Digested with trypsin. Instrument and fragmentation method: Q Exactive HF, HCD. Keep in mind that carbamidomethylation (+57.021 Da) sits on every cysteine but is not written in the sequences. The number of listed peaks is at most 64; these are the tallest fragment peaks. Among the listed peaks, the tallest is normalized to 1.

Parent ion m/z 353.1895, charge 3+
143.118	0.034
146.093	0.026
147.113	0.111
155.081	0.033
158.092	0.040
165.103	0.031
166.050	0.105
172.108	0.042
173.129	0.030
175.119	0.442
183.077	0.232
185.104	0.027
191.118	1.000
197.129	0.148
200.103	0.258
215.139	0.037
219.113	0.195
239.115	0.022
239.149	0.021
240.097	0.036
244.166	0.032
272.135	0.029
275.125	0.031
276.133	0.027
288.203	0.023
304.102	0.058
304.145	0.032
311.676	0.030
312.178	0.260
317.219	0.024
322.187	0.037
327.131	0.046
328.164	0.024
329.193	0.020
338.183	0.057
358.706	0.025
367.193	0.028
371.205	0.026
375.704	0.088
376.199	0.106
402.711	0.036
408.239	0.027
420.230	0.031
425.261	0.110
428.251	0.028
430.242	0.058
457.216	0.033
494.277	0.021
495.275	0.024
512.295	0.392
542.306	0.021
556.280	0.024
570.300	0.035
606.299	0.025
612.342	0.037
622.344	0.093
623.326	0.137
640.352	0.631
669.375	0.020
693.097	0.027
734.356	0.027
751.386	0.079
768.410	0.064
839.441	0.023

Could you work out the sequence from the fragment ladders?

The precursor sits at m/z 353.1895 with charge 3+, so the neutral mass is 1056.547 Da.

y series, reading in from the C-terminus, initial value water plus a proton (19.018):
y1 175.119: +156.101 = R
y2 312.178: +137.059 = H
y3 425.261: +113.083 = L/I
y4 512.295: +87.034 = S
y5 640.352: +128.057 = Q
y6 768.410: +128.058 = Q
y7 839.441: +71.031 = A
Whole peptide (MH+) minus the last y ion: 218.11 = maybe A + F; order not shown

Reading, N- to C-terminus: [218.11]AQQSLHR (unresolved stretches are given as masses). L = Leu or Ile.

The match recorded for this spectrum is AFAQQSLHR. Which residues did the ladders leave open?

AF accounts for the 218.11 gap (calc. 218.106).
The peptide's calculated mass is 1056.546 Da.

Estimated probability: 99%
Fragment annotation: y1-17 (158.092), int. AQ-28 (172.108), y1 (175.119), a2 (191.118), int. AQ (200.103), b2 (219.113), y5-18^2 (311.676), y2 (312.178), int. AQQ (328.164), int. SLH (338.183), y6-18^2 (375.704), y6-17^2 (376.199), y3-17 (408.239), y7^2 (420.230), y3 (425.261), y4 (512.295), y5-18 (622.344), y5-17 (623.326), y5 (640.352), y6-17 (751.386), y6 (768.410), y7 (839.441)